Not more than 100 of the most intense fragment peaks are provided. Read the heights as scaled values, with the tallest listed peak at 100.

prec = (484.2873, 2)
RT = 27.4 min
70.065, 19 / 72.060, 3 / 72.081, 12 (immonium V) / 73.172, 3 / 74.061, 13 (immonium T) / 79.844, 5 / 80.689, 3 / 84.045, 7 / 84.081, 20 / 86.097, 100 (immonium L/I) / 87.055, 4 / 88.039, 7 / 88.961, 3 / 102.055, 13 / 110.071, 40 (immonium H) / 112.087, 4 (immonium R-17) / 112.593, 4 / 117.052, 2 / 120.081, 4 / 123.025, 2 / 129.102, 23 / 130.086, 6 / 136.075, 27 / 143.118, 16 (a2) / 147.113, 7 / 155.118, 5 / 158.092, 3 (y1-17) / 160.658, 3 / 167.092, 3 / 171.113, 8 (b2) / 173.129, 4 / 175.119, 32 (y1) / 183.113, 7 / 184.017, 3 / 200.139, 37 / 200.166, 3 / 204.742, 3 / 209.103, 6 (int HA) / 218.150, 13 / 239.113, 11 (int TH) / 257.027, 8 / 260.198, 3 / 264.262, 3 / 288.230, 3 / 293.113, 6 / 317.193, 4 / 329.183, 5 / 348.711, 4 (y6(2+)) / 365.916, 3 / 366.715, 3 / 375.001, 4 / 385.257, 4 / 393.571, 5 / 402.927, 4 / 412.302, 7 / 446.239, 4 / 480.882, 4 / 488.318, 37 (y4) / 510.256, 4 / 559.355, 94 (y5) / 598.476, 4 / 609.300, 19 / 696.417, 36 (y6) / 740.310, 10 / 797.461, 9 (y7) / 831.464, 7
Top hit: GLTHATLVR (prob. 0.98)
Modified residues: none | Mass error: -1.0 ppm | Explained intensity: 54% | Protein match: Hexokinase (Q26609) | Residues the ladder does not order: G1-L2, T6-V8

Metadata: The biological material was derived from Schistosoma mansoni. Cleavage enzyme: trypsin. The mass spectrometer was Q Exactive HF.